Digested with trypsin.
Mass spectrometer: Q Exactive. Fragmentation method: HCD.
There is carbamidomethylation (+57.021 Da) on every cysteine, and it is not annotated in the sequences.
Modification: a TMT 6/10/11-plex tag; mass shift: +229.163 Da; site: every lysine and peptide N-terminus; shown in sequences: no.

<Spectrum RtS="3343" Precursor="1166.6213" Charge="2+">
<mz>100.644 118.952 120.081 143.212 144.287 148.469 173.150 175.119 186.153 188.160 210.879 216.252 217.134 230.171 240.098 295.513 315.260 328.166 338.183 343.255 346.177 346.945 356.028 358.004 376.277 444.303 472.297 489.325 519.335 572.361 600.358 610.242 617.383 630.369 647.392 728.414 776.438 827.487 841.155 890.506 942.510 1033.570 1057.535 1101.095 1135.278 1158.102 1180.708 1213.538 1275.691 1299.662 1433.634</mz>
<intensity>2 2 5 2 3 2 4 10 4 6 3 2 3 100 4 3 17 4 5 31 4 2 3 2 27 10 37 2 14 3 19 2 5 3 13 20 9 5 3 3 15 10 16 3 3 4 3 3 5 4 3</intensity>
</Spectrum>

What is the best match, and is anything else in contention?
LEQQVDDLEGSLEQE(me)K
Certainty: 0.90

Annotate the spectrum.
m/z 230.171: intact tag
m/z 472.297: b2
m/z 343.255: b1
m/z 376.277: y1
m/z 728.414: b4
m/z 600.358: b3
m/z 315.260: a1
m/z 1057.535: b7
m/z 942.510: b6
m/z 519.335: y2
m/z 647.392: y3
m/z 1033.570: y7
m/z 444.303: a2
m/z 776.438: y4
m/z 827.487: b5
m/z 1275.691: y9
m/z 1299.662: b9
m/z 1158.102: p-NH3++
m/z 572.361: a3
m/z 630.369: y3-NH3

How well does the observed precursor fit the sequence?
The calculated m/z is 1166.6178, so the error is +3.0 ppm.

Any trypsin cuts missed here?
Count: 0.

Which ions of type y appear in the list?
y1, y2, y3, y4, y7 and y9.